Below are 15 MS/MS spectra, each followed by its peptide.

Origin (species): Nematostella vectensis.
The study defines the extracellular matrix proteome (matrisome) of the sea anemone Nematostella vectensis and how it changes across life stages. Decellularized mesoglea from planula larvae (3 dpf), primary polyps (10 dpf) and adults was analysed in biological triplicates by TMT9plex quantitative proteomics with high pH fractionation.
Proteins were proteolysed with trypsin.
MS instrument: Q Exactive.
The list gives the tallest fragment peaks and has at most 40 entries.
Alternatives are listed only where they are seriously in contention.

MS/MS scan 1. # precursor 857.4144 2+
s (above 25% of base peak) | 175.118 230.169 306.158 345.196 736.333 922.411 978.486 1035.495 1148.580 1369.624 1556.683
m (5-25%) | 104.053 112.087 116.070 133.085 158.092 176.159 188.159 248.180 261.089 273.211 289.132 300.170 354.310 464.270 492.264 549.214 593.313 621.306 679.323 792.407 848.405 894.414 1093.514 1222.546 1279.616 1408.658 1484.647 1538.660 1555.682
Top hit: [TMT6plex]-DFEDWLLMEMR - near certain
Chemical formula: C74[13C]4H117N16[15N]O22S2 | Precursor error: +2.2 ppm | Matched intensity: 80% | Backbone bonds with an ion: 10 of 10 | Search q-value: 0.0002
Identified fragments:
mz,ion
175.118,y1
306.158,y2
679.323,y5
792.407,y6
978.486,y7
1093.514,y8
1222.546,y9
1369.624,y10
345.196,b1
492.264,b2
621.306,b3
736.333,b4
922.411,b5
1035.495,b6
1148.580,b7
1279.616,b8
1408.658,b9
158.092,y1-NH3
289.132,y2-NH3
549.214,y4-NH3
464.270,a2
593.313,a3
894.414,a5
848.405,p-H2O++
261.089,internal ME
300.170,internal WL
104.053,M immonium
112.087,R-NH3 immonium
230.169,whole tag

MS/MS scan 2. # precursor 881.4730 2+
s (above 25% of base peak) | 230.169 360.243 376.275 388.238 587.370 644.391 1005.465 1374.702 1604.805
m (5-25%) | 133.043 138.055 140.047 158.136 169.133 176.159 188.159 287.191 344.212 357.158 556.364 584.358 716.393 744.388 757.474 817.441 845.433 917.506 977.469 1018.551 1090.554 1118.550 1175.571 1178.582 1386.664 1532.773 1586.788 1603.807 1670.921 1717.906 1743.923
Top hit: [TMT6plex]-GTPVC[Carbamidomethyl]TC[Carbamidomethyl]IGPNK[TMT6plex] - near certain
Chemical formula: C69[13C]8H130N18[15N]2O22S2 | Precursor error: -0.3 ppm | Matched intensity: 75% | Backbone bonds with an ion: 9 of 11 | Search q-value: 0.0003 | Species: Nematostella vectensis
Identified fragments:
mz,ion
376.275,y1
587.370,y3
644.391,y4
757.474,y5
917.506,y6
1018.551,y7
1178.582,y8
1374.702,y10
287.191,b1
388.238,b2
584.358,b4
744.388,b5
845.433,b6
1005.465,b7
1118.550,b8
1175.571,b9
1386.664,b11
360.243,a2
556.364,a4
716.393,a5
817.441,a6
977.469,a7
1090.554,a8
357.158,internal PVC[Carbamidomethyl]
133.043,C(cam) immonium
230.169,whole tag

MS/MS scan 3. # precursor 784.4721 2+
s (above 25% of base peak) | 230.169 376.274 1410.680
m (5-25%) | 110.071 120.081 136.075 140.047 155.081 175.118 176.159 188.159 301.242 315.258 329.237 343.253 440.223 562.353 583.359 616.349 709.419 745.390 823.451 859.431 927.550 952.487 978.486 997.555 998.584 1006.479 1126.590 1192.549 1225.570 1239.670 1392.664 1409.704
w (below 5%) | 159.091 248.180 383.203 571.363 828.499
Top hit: [TMT6plex]-VLEGTVVAIGPGAR - very likely
Chemical formula: C67[13C]4H123N18[15N]O20 | Precursor error: +0.0 ppm | Matched intensity: 31% | Backbone bonds with an ion: 4 of 13 | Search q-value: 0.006 | Species: Nematostella vectensis
Identified fragments:
mz,ion
175.118,y1
329.237,b1
571.363,b3
828.499,b6
383.203,y4-NH3
440.223,y5-NH3
301.242,a1
230.169,whole tag

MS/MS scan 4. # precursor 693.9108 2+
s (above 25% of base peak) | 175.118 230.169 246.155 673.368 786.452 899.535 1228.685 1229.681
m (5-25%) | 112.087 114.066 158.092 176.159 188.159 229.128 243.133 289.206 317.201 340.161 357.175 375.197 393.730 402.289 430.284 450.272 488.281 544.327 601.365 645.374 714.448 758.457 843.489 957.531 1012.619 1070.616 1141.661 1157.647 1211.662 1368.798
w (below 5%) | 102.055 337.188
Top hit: [TMT6plex]-SLNEILLEAR - near certain
Chemical formula: C58[13C]4H108N15[15N]O19 | Precursor error: -0.8 ppm | Matched intensity: 75% | Backbone bonds with an ion: 9 of 9 | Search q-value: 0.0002 | Species: Nematostella vectensis
Identified fragments:
mz,ion
175.118,y1
246.155,y2
375.197,y3
488.281,y4
601.365,y5
714.448,y6
843.489,y7
957.531,y8
1070.616,y9
317.201,b1
430.284,b2
544.327,b3
673.368,b4
786.452,b5
899.535,b6
1012.619,b7
1141.661,b8
158.092,y1-NH3
229.128,y2-NH3
289.206,a1
402.289,a2
645.374,a4
758.457,a5
243.133,internal EI
357.175,internal LNE
102.055,E immonium
112.087,R-NH3 immonium
230.169,whole tag

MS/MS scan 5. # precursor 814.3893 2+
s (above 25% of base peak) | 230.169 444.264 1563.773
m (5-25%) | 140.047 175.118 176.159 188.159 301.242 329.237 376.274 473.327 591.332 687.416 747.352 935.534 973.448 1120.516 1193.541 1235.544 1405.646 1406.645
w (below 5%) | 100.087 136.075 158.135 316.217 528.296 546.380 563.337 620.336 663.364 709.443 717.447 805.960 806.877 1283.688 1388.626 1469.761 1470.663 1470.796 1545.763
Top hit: [TMT6plex]-VDFPSC[Carbamidomethyl]SGNLM[Oxidation]R - very likely
Chemical formula: C65[13C]4H111N18[15N]O22S2 | Precursor error: -3.5 ppm | Matched intensity: 39% | Backbone bonds with an ion: 5 of 11 | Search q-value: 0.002 | Species: Nematostella vectensis
Identified fragments:
mz,ion
175.118,y1
329.237,b1
444.264,b2
591.332,b3
1193.541,b9
973.448,y9-CH4SO
1120.516,y10-CH4SO
1235.544,y11-CH4SO
301.242,a1
563.337,a3
230.169,whole tag

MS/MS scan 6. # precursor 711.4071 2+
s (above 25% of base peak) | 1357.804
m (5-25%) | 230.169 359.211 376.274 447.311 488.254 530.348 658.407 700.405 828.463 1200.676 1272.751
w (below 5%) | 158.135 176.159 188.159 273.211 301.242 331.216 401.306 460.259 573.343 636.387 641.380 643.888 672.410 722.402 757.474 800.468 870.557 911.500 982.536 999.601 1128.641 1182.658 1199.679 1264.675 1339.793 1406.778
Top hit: [TMT6plex]-EELVQM[Oxidation]AK[TMT6plex] - near certain
Chemical formula: C56[13C]8H110N12[15N]2O19S | Precursor error: -0.4 ppm | Matched intensity: 40% | Backbone bonds with an ion: 6 of 7 | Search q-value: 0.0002 | Species: Nematostella vectensis
Identified fragments:
mz,ion
376.274,y1
447.311,y2
722.402,y4
359.211,b1
488.254,b2
700.405,b4
828.463,b5
530.348,y3-CH4SO
658.407,y4-CH4SO
757.474,y5-CH4SO
870.557,y6-CH4SO
999.601,y7-CH4SO
911.500,b6-CH4SO
982.536,b7-CH4SO
331.216,a1
460.259,a2
573.343,a3
672.410,a4
800.468,a5
230.169,whole tag

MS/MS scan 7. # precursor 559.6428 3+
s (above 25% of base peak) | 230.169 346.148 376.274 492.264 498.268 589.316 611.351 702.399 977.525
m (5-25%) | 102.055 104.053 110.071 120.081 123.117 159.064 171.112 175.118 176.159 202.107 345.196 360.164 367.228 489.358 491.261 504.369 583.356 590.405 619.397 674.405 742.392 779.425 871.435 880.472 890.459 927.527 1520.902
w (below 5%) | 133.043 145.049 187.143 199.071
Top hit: [TMT6plex]-HMLMESETLK[TMT6plex] - near certain
Chemical formula: C67[13C]8H127N15[15N]2O21S2 | Precursor error: +1.4 ppm | Matched intensity: 37% | Backbone bonds with an ion: 8 of 9 | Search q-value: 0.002 | Species: Nematostella vectensis
Identified fragments:
mz,ion
376.274,y1
489.358,y2
590.405,y3
367.228,b1
498.268,b2
611.351,b3
742.392,b4
871.435,b5
583.356,a3
102.055,E immonium
104.053,M immonium
110.071,H immonium
230.169,whole tag

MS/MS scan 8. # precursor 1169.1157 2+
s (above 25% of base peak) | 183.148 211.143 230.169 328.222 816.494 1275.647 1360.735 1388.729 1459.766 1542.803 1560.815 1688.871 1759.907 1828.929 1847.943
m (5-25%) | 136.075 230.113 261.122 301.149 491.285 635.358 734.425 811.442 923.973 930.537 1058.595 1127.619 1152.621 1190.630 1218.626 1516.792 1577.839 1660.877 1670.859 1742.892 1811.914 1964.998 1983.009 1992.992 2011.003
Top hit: [TMT6plex]-NK[TMT6plex]DNQC[Carbamidomethyl]GIATQASYPLV - near certain
Chemical formula: C95[13C]8H167N25[15N]2O32S | Precursor error: -1.4 ppm | Matched intensity: 86% | Backbone bonds with an ion: 12 of 16 | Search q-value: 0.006 | Species: Nematostella vectensis
Identified fragments:
mz,ion
328.222,y3
491.285,y4
816.494,b3
930.537,b4
1058.595,b5
1218.626,b6
1275.647,b7
1388.729,b8
1459.766,b9
1560.815,b10
1688.871,b11
1759.907,b12
923.973,b13++
1542.803,b10-H2O
1670.859,b11-H2O
1742.892,b12-NH3
1828.929,b13-H2O
1992.992,b14-NH3
1190.630,a6
1360.735,a8
1660.877,a11
183.148,internal PL-CO
211.143,internal PL
230.113,internal TQ
261.122,internal YP
301.149,internal ATQ
136.075,Y immonium
230.169,whole tag

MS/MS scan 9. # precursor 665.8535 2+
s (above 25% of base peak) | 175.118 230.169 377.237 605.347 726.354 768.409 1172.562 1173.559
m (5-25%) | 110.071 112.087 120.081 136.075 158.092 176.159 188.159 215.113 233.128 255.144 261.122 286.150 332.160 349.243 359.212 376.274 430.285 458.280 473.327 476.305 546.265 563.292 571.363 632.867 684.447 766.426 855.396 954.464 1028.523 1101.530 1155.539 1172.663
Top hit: [TMT6plex]-FVEYPYAGR - near certain
Chemical formula: C61[13C]4H92N13[15N]O16 | Precursor error: +0.3 ppm | Matched intensity: 61% | Backbone bonds with an ion: 6 of 8 | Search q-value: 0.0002 | Species: Nematostella vectensis
Identified fragments:
mz,ion
175.118,y1
563.292,y5
726.354,y6
855.396,y7
954.464,y8
377.237,b1
476.305,b2
605.347,b3
768.409,b4
1028.523,b6
158.092,y1-NH3
215.113,y2-NH3
286.150,y3-NH3
546.265,y5-NH3
349.243,a1
233.128,internal YP-CO
261.122,internal YP
332.160,internal PYA
112.087,R-NH3 immonium
120.081,F immonium
136.075,Y immonium
230.169,whole tag

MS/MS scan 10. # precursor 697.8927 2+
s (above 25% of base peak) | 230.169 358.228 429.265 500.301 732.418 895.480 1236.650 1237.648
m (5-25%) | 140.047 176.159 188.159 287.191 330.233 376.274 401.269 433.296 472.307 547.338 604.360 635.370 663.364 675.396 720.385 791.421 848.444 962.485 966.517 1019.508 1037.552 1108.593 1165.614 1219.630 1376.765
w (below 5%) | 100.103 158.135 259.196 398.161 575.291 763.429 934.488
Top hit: [TMT6plex]-GAAAYGAGNGK[TMT6plex] - near certain
Chemical formula: C55[13C]8H101N15[15N]2O18 | Precursor error: -0.8 ppm | Matched intensity: 72% | Backbone bonds with an ion: 10 of 10 | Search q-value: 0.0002 | Species: Nematostella vectensis
Identified fragments:
mz,ion
376.274,y1
433.296,y2
547.338,y3
604.360,y4
675.396,y5
732.418,y6
895.480,y7
966.517,y8
1037.552,y9
1108.593,y10
287.191,b1
358.228,b2
429.265,b3
500.301,b4
663.364,b5
720.385,b6
791.421,b7
848.444,b8
962.485,b9
1019.508,b10
259.196,a1
330.233,a2
401.269,a3
472.307,a4
635.370,a5
763.429,a7
934.488,a9
230.169,whole tag

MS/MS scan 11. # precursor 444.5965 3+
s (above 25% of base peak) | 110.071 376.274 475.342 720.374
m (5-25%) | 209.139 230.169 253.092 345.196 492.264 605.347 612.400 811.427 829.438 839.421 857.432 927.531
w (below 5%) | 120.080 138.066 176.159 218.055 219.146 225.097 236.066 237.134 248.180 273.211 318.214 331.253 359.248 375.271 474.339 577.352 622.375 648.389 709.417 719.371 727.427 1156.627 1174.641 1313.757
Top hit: [TMT6plex]-DFIDHVK[TMT6plex] - near certain
Chemical formula: C56[13C]8H100N12[15N]2O16 | Precursor error: +1.9 ppm | Matched intensity: 88% | Backbone bonds with an ion: 6 of 6 | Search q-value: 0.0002 | Species: Nematostella vectensis
Identified fragments:
mz,ion
376.274,y1
475.342,y2
612.400,y3
727.427,y4
345.196,b1
492.264,b2
605.347,b3
720.374,b4
857.432,b5
359.248,y1-NH3
709.417,y4-H2O
839.421,b5-H2O
577.352,a3
829.438,a5
209.139,internal HV-CO
225.097,internal DH-CO
237.134,internal HV
253.092,internal DH
110.071,H immonium
120.080,F immonium
230.169,whole tag

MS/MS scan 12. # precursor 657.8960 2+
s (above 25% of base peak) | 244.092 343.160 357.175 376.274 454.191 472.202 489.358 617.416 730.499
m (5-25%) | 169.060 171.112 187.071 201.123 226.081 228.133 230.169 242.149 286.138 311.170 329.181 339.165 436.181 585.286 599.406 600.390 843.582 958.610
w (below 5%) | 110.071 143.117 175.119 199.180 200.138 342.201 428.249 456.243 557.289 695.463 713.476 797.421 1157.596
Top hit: [Acetyl]-SGGLDILQLK[TMT6plex] - near certain
Chemical formula: C56[13C]4H104N13[15N]O18 | Precursor error: +1.3 ppm | Matched intensity: 94% | Backbone bonds with an ion: 8 of 9 | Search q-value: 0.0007 | Species: Nematostella vectensis
Identified fragments:
mz,ion
376.274,y1
489.358,y2
617.416,y3
730.499,y4
843.582,y5
958.610,y6
187.071,b2
244.092,b3
357.175,b4
472.202,b5
585.286,b6
599.406,y3-H2O
600.390,y3-NH3
713.476,y4-NH3
169.060,b2-H2O
226.081,b3-H2O
339.165,b4-H2O
454.191,b5-H2O
329.181,a4
557.289,a6
143.117,internal GL-CO
171.112,internal GL
228.133,internal GGL
242.149,internal LQ
286.138,internal GLD
342.201,internal LDI
343.160,internal GGLD
230.169,whole tag

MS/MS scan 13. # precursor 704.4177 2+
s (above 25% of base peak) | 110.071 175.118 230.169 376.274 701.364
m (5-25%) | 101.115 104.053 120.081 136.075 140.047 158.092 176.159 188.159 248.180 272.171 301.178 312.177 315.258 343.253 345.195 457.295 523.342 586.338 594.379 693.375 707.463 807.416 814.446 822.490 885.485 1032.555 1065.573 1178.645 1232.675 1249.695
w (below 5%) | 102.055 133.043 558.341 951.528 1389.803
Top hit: [TMT6plex]-INEDLAFK[TMT6plex] - near certain
Chemical formula: C59[13C]8H108N12[15N]2O18 | Precursor error: +2.4 ppm | Matched intensity: 57% | Backbone bonds with an ion: 7 of 7 | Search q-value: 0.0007 | Species: Nematostella vectensis
Identified fragments:
mz,ion
376.274,y1
523.342,y2
594.379,y3
707.463,y4
822.490,y5
951.528,y6
1065.573,y7
343.253,b1
457.295,b2
586.338,b3
701.364,b4
814.446,b5
885.485,b6
1032.555,b7
315.258,a1
558.341,a3
102.055,E immonium
120.081,F immonium
230.169,whole tag

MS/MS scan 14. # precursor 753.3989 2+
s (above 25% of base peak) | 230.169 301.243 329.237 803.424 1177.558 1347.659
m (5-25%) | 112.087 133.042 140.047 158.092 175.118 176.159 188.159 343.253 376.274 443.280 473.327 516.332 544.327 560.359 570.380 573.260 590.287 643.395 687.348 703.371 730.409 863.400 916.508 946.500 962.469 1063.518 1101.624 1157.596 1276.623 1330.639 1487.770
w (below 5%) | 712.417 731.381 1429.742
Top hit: [TMT6plex]-VNTVC[Carbamidomethyl]LPSSGSR - near certain
Chemical formula: C59[13C]4H109N18[15N]O21S | Precursor error: -2.5 ppm | Matched intensity: 64% | Backbone bonds with an ion: 7 of 11 | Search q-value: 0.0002 | Species: Nematostella vectensis
Identified fragments:
mz,ion
175.118,y1
590.287,y6
703.371,y7
863.400,y8
962.469,y9
1063.518,y10
1177.558,y11
329.237,b1
443.280,b2
544.327,b3
643.395,b4
803.424,b5
916.508,b6
158.092,y1-NH3
573.260,y6-NH3
301.243,a1
516.332,a3
112.087,R-NH3 immonium
133.042,C(cam) immonium
230.169,whole tag

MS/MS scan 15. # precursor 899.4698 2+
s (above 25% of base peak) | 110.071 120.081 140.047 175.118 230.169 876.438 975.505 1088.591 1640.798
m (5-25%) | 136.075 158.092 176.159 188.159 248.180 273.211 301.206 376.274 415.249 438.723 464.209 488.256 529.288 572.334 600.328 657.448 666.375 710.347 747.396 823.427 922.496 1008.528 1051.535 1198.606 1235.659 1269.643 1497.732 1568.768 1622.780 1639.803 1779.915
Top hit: [TMT6plex]-ANNAFEVIFVSSDR - near certain
Chemical formula: C77[13C]4H125N20[15N]O25 | Precursor error: -0.5 ppm | Matched intensity: 64% | Backbone bonds with an ion: 11 of 13 | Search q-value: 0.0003 | Species: Nematostella vectensis
Identified fragments:
mz,ion
175.118,y1
464.209,y4
710.347,y6
823.427,y7
922.496,y8
1051.535,y9
1198.606,y10
1269.643,y11
1497.732,y13
301.206,b1
415.249,b2
529.288,b3
600.328,b4
747.396,b5
876.438,b6
975.505,b7
1088.591,b8
1235.659,b9
158.092,y1-NH3
273.211,a1
572.334,a4
120.081,F immonium
230.169,whole tag